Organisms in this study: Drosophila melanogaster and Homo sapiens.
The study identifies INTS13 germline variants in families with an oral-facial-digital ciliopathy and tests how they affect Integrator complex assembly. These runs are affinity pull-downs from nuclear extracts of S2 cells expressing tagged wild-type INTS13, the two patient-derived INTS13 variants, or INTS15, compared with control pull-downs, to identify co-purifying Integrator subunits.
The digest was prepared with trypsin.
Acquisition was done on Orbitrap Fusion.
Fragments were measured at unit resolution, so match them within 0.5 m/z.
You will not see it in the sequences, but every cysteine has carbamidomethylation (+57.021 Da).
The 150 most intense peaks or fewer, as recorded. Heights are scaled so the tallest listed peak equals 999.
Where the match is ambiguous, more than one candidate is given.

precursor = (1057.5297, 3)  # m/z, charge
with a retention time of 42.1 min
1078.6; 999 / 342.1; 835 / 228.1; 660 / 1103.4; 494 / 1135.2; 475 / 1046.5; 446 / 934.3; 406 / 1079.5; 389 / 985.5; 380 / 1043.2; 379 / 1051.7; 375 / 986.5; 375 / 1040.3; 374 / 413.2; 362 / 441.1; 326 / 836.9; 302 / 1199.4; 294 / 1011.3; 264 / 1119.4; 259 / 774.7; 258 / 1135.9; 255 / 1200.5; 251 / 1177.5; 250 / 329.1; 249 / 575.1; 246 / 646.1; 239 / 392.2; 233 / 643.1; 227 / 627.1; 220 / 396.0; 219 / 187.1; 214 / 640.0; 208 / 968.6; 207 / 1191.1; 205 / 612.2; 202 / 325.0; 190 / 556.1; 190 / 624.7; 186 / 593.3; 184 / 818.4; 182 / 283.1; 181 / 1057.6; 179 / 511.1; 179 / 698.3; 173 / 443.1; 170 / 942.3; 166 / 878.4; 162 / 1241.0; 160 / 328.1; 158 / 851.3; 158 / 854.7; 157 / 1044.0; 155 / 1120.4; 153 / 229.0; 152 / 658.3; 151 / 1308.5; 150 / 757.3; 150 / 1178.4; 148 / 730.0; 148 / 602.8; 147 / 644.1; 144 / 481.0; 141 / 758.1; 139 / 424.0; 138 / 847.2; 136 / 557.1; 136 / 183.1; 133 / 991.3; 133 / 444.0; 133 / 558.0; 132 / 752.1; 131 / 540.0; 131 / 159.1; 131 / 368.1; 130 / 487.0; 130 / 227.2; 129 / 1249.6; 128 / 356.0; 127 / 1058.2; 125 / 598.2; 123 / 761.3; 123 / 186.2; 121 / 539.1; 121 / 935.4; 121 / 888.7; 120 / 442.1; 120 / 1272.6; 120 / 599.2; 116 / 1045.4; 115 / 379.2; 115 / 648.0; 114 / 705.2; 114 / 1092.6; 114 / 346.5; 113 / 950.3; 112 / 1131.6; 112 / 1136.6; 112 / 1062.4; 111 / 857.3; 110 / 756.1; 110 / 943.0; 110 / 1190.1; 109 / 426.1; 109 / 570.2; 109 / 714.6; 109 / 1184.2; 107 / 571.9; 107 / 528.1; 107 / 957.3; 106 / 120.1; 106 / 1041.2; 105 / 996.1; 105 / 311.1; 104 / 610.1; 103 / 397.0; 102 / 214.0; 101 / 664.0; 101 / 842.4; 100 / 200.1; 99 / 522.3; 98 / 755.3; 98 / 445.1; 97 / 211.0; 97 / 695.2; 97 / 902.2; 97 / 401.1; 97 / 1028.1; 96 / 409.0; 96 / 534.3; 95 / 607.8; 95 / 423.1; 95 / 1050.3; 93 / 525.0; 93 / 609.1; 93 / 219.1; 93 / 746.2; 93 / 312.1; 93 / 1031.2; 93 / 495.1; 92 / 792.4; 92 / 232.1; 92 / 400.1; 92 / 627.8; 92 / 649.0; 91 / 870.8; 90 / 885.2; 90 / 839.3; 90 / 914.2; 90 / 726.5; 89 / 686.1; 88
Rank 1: LNNVDAFQLADGLQYIFAHVGQLTGM[+15.9949]YR
Chance of being right: 99%
Lower-ranked matches: none close
Mods: oxidation on M26
Theoretical neutral mass: 3169.5655 Da
Error: +0.6 ppm
Backbone bonds with an ion: 13 of 27
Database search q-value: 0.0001
Protein match: Pre-mRNA-processing-splicing factor 8 (Prp8, A1Z8U0)
Taxon: Drosophila melanogaster
Precursor neutral mass: 3169.567 Da
Stretches of unproven order: L1-N2, F7-Q8, G12-Q14, Y15-A18, V20-L23, T24-R28
Peak labels: [(1078.6, "y19^2+"), (342.1, "b3"), (228.1, "b2"), (1135.2, "y20^2+"), (985.5, "y17^2+"), (1043.2, "y18^2+"), (1051.7, "prec-18^3+"), (1040.3, "y9"), (441.1, "b4"), (836.9, "y14^2+"), (1177.5, "y10"), (643.1, "y5"), (627.1, "b6"), (556.1, "b5"), (1178.4, "y10 13C"), (442.1, "b4 13C"), (1272.6, "y22^2+"), (120.1, "imm(F)"), (1041.2, "y9 13C")]